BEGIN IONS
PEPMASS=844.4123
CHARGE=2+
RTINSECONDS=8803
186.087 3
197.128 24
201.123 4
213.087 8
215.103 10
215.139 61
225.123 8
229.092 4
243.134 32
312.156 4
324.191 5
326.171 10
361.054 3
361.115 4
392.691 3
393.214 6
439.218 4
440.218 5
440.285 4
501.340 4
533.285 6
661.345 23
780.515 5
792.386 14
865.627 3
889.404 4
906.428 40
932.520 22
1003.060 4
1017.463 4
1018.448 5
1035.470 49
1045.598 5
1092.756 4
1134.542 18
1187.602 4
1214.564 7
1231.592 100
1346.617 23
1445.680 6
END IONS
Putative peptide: ELVDPVENMGAQMVR
Probability: 0.99
Mods: none
Formula: C70H118N20O24S2
Error: +1.8 ppm
Explained intensity: 84%
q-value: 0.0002
Source protein: Chaperonin GroEL (groEL, Q8KF02)
Position in protein: 61-75
Peptide ends: one end was not made by the enzyme
Order taken from the database: E1-L2, G10-A11, Q12-R15
Peak annotations: 1231.592: y11; 215.139: a2; 1035.470: y9; 906.428: y8; 243.134: b2; 197.128: int(PV); 661.345: y6; 1346.617: y12; 1134.542: y10; 792.386: y7; 326.171: int(PVE); 215.103: int(VD); 225.123: b2-H2O; 213.087: int(DP); 1214.564: y11-NH3; 1445.680: y13; 533.285: y4; 324.191: b3-H2O; 1018.448: y9-NH3; 1017.463: y9-H2O; 889.404: y8-NH3; 439.218: b4-H2O; 312.156: int(VDP)

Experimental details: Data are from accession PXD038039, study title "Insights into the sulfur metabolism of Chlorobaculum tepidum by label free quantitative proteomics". Derived from Chlorobaculum tepidum TLS. Experimental condition: material: whole cell lysate; time: 40 hours post incubation. Protein digestion was performed with trypsin. Fragmented using HCD.